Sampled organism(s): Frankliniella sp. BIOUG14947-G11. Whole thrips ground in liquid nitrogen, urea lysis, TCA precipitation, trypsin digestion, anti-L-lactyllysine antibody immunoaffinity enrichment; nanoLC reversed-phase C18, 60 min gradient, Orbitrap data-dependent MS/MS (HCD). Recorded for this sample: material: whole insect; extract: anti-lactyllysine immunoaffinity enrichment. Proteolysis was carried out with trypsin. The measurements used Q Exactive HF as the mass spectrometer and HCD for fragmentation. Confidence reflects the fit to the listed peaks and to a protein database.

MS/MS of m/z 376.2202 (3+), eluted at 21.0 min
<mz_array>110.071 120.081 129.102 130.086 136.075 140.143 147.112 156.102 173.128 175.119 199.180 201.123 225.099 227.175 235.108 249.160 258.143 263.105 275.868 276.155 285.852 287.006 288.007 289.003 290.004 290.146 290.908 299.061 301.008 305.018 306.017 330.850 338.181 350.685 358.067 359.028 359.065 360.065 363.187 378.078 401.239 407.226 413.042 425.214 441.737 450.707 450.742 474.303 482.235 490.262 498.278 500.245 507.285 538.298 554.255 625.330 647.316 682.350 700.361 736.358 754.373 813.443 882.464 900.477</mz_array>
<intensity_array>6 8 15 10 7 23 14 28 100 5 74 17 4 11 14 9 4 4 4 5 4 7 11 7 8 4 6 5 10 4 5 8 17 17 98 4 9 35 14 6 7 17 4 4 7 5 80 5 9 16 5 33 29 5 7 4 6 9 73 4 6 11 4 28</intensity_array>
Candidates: {"IISIK[Lactyl]HSEK": "high"}
Monoisotopic mass: 1125.6394 Da; Share of listed intensity explained: 63%; Cleavages seen: 8 of 8; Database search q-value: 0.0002; Neutral mass: 1125.639 Da; Residues whose order the peaks leave open: none
Peak identities:
mz,ion
147.112,y1
276.155,y2
363.187,y3
500.245,y4
700.361,y5
350.685,y5²⁺
813.443,y6
407.226,y6²⁺
900.477,y7
450.742,y7²⁺
507.285,y8²⁺
227.175,b2
129.102,y1-H2O
130.086,y1-NH3
258.143,y2-H2O
482.235,y4-H2O
682.350,y5-H2O
882.464,y7-H2O
441.737,y7-H2O²⁺
498.278,y8-H2O²⁺
199.180,a2
173.128,internal IS-CO
201.123,internal IS
225.099,internal HS
338.181,internal K[Lactyl]H
401.239,internal SIK[Lactyl]
425.214,internal K[Lactyl]HS
538.298,internal SIK[Lactyl]H
554.255,internal K[Lactyl]HSE
110.071,imm. H